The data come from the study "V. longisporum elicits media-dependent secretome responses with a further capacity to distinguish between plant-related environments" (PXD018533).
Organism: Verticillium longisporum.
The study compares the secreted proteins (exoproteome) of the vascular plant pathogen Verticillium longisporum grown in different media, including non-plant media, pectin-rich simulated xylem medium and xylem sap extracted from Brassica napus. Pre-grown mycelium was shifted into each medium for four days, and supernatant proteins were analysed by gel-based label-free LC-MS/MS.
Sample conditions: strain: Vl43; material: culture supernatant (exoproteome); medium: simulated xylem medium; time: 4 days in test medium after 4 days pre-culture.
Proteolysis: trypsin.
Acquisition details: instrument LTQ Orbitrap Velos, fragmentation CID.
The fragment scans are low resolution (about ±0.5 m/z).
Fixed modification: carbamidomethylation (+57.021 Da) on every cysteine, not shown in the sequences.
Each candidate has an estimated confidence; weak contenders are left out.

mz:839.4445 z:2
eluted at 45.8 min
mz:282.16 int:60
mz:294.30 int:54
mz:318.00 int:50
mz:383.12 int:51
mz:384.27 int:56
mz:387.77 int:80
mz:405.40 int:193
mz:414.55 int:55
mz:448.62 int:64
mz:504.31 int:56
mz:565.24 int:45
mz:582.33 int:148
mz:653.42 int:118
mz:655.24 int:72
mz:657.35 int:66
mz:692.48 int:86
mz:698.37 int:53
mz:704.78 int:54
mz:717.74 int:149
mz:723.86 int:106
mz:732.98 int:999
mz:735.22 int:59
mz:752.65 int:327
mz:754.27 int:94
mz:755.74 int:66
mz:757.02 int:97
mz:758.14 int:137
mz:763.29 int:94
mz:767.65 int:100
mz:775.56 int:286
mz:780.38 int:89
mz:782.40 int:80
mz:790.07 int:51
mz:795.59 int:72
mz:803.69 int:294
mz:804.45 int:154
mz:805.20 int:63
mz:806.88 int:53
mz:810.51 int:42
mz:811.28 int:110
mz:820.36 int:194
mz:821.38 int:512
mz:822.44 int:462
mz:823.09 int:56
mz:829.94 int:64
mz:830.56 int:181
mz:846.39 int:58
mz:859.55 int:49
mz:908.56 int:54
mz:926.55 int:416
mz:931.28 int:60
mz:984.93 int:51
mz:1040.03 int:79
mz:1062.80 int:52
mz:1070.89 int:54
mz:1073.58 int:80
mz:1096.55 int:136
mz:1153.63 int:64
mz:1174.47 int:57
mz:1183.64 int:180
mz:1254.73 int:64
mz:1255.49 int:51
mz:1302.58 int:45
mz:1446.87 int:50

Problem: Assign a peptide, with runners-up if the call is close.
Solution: NVPLASGISSFTVTER (very strong)

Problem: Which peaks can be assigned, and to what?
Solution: 294.30 = b3-17; 405.40 = y3; 504.31 = y4; 565.24 = b6-17; 582.33 = b6; 732.98 = y14(2+); 752.65 = y6 or b8; 782.40 = y15(2+); 821.38 = b9-18 or y7-18; 830.56 = precursor-18(2+); 926.55 = y8; 1073.58 = b11; 1096.55 = y10; 1183.64 = y11; 1254.73 = y12; 1446.87 = y14-18

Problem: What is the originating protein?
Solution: WSC domain-containing protein (BN1723_006962, A0A0G4NIK1), residues 209 to 224; it is shared, with other genes numbering 3.

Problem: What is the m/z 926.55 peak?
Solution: m/z 926.55 is labelled y8, which refers to the last 8 residues (SSFTVTER), charge 1+.

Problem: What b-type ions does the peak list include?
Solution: b6 and b11.